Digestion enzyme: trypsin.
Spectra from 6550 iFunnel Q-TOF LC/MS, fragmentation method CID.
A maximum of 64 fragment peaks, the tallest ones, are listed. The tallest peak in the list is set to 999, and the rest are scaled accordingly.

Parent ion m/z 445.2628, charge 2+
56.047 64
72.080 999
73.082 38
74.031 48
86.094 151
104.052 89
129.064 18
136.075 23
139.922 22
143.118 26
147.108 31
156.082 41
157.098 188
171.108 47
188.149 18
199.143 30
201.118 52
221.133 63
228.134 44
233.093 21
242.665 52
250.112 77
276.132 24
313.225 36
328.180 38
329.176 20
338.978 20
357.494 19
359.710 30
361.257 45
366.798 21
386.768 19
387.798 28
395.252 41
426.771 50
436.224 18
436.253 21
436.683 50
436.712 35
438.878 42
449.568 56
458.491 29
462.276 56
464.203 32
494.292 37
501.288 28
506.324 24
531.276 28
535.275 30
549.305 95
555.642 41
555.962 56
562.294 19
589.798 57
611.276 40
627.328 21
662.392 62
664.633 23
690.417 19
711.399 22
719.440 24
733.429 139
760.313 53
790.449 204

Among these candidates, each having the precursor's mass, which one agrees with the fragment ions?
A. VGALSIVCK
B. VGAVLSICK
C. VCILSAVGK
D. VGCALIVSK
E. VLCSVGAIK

(A)

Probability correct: 0.98
Labelled peaks:
immonium V	72.08
y8+	790.45
b2+	157.10
immonium L/I	86.09
y7+	733.43
y5+	549.31
y6+	662.39
y4+	462.28
b3+	228.13
immonium V isotope	73.08
y2-NH3+	233.09
precursor-H2O++	436.25
int(GA)	129.06